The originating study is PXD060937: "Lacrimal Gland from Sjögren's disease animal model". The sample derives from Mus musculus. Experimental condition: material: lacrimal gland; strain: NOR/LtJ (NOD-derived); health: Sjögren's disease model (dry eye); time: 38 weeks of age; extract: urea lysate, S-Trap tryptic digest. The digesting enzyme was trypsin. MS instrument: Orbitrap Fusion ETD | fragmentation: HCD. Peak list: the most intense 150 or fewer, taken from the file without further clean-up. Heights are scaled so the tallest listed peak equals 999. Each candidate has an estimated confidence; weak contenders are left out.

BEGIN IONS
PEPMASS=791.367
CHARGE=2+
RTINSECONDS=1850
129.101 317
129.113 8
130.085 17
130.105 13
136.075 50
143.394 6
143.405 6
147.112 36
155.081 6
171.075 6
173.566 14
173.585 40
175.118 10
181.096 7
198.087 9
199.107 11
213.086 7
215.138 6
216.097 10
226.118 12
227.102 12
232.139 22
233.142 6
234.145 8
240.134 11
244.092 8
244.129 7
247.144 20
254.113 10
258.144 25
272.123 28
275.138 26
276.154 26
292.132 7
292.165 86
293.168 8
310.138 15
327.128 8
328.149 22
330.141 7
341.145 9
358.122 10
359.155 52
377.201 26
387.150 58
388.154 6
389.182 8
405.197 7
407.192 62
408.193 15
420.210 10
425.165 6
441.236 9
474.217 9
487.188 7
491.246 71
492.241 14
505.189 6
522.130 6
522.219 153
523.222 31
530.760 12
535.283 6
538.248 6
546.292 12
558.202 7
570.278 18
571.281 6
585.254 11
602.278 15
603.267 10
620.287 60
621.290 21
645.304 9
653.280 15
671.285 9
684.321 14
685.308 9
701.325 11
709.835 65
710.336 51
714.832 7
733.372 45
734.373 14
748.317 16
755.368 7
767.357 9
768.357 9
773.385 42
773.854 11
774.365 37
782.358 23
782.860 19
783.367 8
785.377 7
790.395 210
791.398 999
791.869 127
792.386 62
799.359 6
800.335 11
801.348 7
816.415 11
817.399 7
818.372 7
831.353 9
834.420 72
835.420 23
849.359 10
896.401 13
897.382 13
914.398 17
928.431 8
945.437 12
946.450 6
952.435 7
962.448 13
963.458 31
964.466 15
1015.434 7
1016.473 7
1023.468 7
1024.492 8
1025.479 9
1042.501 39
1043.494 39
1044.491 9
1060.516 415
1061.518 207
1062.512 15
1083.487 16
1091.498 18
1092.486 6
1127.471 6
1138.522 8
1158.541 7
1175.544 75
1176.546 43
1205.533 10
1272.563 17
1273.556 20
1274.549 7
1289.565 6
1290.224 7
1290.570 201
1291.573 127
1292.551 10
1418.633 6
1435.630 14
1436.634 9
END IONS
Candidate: YKDDPETLENTEK
Reliability: secure
Modified residues: none
Theoretical neutral mass: 1580.7206 Da
Matched intensity: 57%
Backbone bonds with an ion: 12 of 12
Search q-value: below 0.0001
From protein: ABPA2 (Scgb1b2, O35176)
Residues: 51-63
Organism: Mus musculus
Neutral mass: 1580.719 Da
Order not shown by the fragments: none
Identified fragments: 147.112 = y1, 276.154 = y2, 377.201 = y3, 491.246 = y4, 620.287 = y5, 733.372 = y6, 834.420 = y7, 963.458 = y8, 1060.516 = y9, 530.760 = y9++, 1175.544 = y10, 1290.570 = y11, 709.835 = y12++, 292.165 = b2, 407.192 = b3, 522.219 = b4, 748.317 = b6, 849.359 = b7, 962.448 = b8, 1091.498 = b9, 1205.533 = b10, 603.267 = b10++, 1435.630 = b12, 129.101 = y1-H2O, 130.085 = y1-NH3, 258.144 = y2-H2O, 474.217 = y4-NH3, 602.278 = y5-H2O, 816.415 = y7-H2O, 817.399 = y7-NH3, 1042.501 = y9-H2O, 1272.563 = y11-H2O, 1273.556 = y11-NH3, 701.325 = y12-NH3++, 275.138 = b2-NH3, 389.182 = b3-H2O, 505.189 = b4-NH3, 831.353 = b7-H2O, 1289.565 = b11-NH3, 782.358 = precursor-H2O++, 198.087 = int NT-H2O, 199.107 = int PE-CO, 213.086 = int DP, 215.138 = int TL, 216.097 = int NT, 227.102 = int PE, 244.092 = int EN, 244.129 = int KD, 310.138 = int PET-H2O, 328.149 = int PET, 359.155 = int KDD, 441.236 = int PETL, 570.278 = int PETLE, 684.321 = int PETLEN, 136.075 = immonium Y, 130.105 = y1-H2O iso1, 293.168 = b2 iso1, 408.193 = b3 iso1, 523.222 = b4 iso1, 571.281 = int PETLE iso1, 621.290 = y5 iso1, 710.336 = y12++ iso1, 734.373 = y6 iso1, 782.860 = precursor-H2O++ iso1, 783.367 = precursor-H2O++ iso2, 835.420 = y7 iso1, 964.466 = y8 iso1, 1061.518 = y9 iso1, 1062.512 = y9 iso2, 1176.546 = y10 iso1, 1274.549 = y11-NH3 iso1, 1291.573 = y11 iso1, 1436.634 = b12 iso1